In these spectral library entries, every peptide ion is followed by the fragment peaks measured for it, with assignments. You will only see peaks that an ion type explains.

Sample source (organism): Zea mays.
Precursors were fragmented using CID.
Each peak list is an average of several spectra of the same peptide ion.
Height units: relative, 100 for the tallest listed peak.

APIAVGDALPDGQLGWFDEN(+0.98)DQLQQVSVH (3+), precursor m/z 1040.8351
342.172 | 38 <y3>
441.237 | 19 <y4>
452.281 | 12 <b5>
569.296 | 35 <y5>
695.363 | 21 <b8>
697.353 | 34 <y6>
706.818 | 6 <y12++>
780.349 | 13 <y13++>
780.450 | 6 <a9>
808.445 | 100 <b9>
873.390 | 11 <y14++>
938.492 | 12 <y8>
958.442 | 11 <y16++>
1034.820 | 13 <precursor-H2O+++>
1053.518 | 14 <y9>
1148.013 | 4 <y20-H2O++>
1148.510 | 7 <y20-NH3++>
1157.020 | 25 <y20++>
1168.560 | 9 <y10>
1205.604 | 16 <b13>
1318.689 | 11 <b14>
1335.092 | 3 <y24++>
1375.708 | 10 <b15>
1376.713 | 11 <b15 isotope>
1412.632 | 9 <y12>
Reliability: 0.99

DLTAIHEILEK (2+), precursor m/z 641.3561
276.149 | 10 <y2>
312.149 | 21 <b3-H2O>
330.159 | 21 <b3>
383.185 | 29 <b4-H2O>
401.198 | 16 <b4>
441.258 | 14 <y7++>
476.767 | 18 <y8++>
502.316 | 17 <y4>
514.277 | 9 <b5>
527.292 | 33 <y9++>
631.358 | 30 <y5>
632.837 | 21 <precursor-NH3++>
651.336 | 14 <b6>
768.415 | 100 <y6>
780.379 | 24 <b7>
881.499 | 44 <y7>
893.459 | 33 <b8>
952.533 | 44 <y8>
1006.544 | 22 <b9>
1053.576 | 41 <y9>
1135.588 | 14 <b10>
Reliability: 0.99

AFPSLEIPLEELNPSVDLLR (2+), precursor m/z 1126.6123
427.212 | 15 <int. PSLE>
498.261 | 10 <b5-H2O>
617.320 | 4 <a6>
627.307 | 5 <b6-H2O>
645.315 | 48 <b6>
730.403 | 16 <a7>
740.388 | 12 <b7-H2O>
747.901 | 7 <y13++>
758.397 | 100 <b7>
799.456 | 28 <y7>
804.442 | 5 <y14++>
855.451 | 5 <b8>
913.497 | 11 <y8>
968.534 | 4 <b9>
1017.546 | 35 <y18++>
1026.579 | 6 <y9>
1097.571 | 5 <b10>
1118.092 | 5 <precursor-NH3++>
1155.625 | 5 <y10>
1494.797 | 19 <y13>
Reliability: 0.99

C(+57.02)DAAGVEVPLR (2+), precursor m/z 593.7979
271.165 | 3 <y2-NH3>
276.059 | 18 <b2>
286.137 | 2 <int. GVE>
315.120 | 2 <int. DAAG>
347.093 | 27 <b3>
368.221 | 3 <y3-NH3>
385.248 | 23 <y3>
390.137 | 3 <a4>
418.129 | 5 <b4>
457.145 | 2 <b5-H2O>
467.292 | 4 <y4-NH3>
475.157 | 5 <b5>
484.316 | 13 <y4>
546.222 | 8 <a6>
574.216 | 6 <b6>
584.783 | 11 <precursor-H2O++>
613.359 | 37 <y5>
703.261 | 3 <b7>
712.421 | 16 <y6>
769.443 | 100 <y7>
802.324 | 3 <b8>
840.481 | 58 <y8>
911.519 | 47 <y9>
1026.551 | 10 <y10>
Reliability: 0.99